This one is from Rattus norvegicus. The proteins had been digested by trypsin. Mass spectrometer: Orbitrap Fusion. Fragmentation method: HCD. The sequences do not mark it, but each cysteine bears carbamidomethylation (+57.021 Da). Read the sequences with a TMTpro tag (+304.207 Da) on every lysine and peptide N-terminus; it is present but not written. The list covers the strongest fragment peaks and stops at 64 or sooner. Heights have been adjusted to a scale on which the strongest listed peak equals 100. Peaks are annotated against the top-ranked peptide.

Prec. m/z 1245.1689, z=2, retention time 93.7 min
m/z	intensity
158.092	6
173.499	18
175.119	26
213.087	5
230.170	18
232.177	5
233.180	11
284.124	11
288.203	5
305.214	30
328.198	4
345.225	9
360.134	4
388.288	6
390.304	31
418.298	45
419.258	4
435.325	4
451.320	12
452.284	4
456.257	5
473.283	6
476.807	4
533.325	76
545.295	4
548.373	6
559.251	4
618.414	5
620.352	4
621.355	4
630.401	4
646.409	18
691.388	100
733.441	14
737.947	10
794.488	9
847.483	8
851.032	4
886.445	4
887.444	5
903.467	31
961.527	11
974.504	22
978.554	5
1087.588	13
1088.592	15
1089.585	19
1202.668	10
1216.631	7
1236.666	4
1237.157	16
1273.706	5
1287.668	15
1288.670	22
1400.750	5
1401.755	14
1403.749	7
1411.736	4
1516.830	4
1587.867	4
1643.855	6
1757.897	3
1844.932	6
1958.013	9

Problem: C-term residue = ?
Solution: Arginine (R).

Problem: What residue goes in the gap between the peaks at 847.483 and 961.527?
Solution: The gap is 114.044, which matches asparagine (N), residue mass 114.043.

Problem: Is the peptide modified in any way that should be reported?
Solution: None.

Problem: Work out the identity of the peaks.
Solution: [(175.12, "y1 +R"), (288.20, "y2 +L"), (345.23, "y3 +G"), (473.28, "y4 +Q"), (620.35, "y5 +F"), (691.39, "y6 +A"), (903.47, "y8 +PD"), (974.50, "y9 +A"), (1087.59, "y10 +I"), (1216.63, "y11 +E"), (1287.67, "y12 +A"), (1400.75, "y13 +I"), (418.30, "b1 +I"), (533.33, "b2 +D"), (646.41, "b3 +L"), (733.44, "b4 +S"), (847.48, "b5 +N"), (961.53, "b6 +N"), (1089.59, "b7 +Q"), (1202.67, "b8 +I"), (1273.71, "b9 +A"), (158.09, "y1-NH3"), (328.20, "y3-NH3"), (456.26, "y4-NH3"), (886.45, "y8-NH3"), (390.30, "a1"), (618.41, "a3"), (1236.67, "parent-NH3^2"), (213.09, "int(PD)"), (284.12, "int(APD)"), (559.25, "int(PDAFQ)"), (305.21, "cleaved tag"), (1088.59, "y10 13C"), (1288.67, "y12 13C")]

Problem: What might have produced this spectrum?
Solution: IDLSNNQIAEIAPDAFQGLR
Confidence in the match: very strong

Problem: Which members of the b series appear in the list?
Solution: b1, b2, b3, b4, b5, b6, b7, b8 and b9.

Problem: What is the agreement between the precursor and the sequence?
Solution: With a calculated m/z of 1245.1696, the error comes to -0.6 ppm.

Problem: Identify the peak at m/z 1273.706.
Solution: m/z 1273.706 represents b9, namely the first 9 residues (IDLSNNQIA), charge 1+.